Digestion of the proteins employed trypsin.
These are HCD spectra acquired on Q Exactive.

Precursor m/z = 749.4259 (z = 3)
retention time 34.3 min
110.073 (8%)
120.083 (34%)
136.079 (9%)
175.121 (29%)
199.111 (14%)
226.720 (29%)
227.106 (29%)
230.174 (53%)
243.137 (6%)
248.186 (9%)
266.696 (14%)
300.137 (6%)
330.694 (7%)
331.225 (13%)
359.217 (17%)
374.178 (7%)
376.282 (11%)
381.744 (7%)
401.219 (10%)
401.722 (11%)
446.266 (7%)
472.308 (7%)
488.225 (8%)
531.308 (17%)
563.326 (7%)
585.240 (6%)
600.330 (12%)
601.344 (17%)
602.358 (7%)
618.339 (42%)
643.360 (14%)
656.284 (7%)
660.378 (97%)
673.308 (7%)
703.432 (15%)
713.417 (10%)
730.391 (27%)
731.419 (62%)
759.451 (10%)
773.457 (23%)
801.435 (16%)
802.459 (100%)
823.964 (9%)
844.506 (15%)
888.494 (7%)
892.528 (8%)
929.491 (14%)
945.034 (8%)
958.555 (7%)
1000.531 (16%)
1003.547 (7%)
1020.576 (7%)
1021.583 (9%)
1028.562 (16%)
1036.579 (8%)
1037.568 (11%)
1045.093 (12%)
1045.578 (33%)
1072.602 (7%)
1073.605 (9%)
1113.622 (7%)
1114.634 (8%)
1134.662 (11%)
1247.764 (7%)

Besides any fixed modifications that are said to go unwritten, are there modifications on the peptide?
Yes; a TMT 6/10/11-plex tag on the N-terminus and a TMT 6/10/11-plex tag on K14.

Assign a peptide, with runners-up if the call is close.
* [TMT6plex]-ELEEAQALLEETEK[TMT6plex]R (99%)

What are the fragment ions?
175.121 is y1+; 230.174 is intact tag; 266.696 is y2++; 331.225 is y3++; 359.217 is b1+; 381.744 is y4++; 446.266 is y5++; 472.308 is b2+; 601.344 is b3+; 730.391 is b4+; 801.435 is b5+; 929.491 is b6+; 1000.531 is b7+; 1003.547 is y6-NH3+; 1020.576 is y6+; 1021.583 is y6+ isotope; 1036.579 is b14++; 1113.622 is b8+; 1114.634 is b8+ isotope

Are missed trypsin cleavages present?
1 skipped, after K14.

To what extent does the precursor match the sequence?
With a calculated m/z of 749.4142, the error comes to +15.6 ppm.

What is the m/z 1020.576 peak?
The ion observed at m/z 1020.576 is y6+. It represents the last 6 residues (EETEKR), charge 1+.

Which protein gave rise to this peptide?
Eukaryotic translation initiation factor 3 subunit A (TIF3A1, Q9LD55), residues 628 to 642 (shared; other genes: 3).